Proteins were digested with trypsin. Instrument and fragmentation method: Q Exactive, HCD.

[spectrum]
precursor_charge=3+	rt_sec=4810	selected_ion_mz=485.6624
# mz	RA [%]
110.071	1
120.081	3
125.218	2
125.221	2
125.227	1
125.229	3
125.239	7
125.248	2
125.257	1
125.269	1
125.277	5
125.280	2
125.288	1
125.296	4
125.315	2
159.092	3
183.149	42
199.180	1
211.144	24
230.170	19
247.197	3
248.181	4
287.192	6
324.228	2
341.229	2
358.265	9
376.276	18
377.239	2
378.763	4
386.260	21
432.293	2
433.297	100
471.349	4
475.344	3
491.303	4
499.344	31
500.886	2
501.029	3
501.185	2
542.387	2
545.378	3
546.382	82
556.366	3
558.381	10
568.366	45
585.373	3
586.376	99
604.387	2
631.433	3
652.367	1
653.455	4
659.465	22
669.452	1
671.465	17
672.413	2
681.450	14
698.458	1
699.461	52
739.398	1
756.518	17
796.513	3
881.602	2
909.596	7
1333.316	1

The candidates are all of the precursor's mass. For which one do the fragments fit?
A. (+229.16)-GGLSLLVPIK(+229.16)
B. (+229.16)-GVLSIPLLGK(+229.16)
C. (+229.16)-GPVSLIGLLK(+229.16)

(+229.16)-GVLSIPLLGK(+229.16) (B).

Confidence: 0.99
Assigned peaks:
m/z 433.297: y2+
m/z 586.376: b4+
m/z 546.382: y3+
m/z 699.461: b5+
m/z 568.366: b4-H2O+
m/z 183.149: internal IP-CO
m/z 499.344: b3+
m/z 211.144: internal IP
m/z 659.465: y4+
m/z 386.260: b2+
m/z 230.170: cleaved tag
m/z 376.276: y1+
m/z 671.465: a5+
m/z 756.518: y5+
m/z 681.450: b5-H2O+
m/z 558.381: a4+
m/z 358.265: a2+
m/z 909.596: b7+
m/z 287.192: b1+
m/z 471.349: a3+
m/z 378.763: y5++
m/z 796.513: b6+
m/z 881.602: a7+
m/z 324.228: internal IPL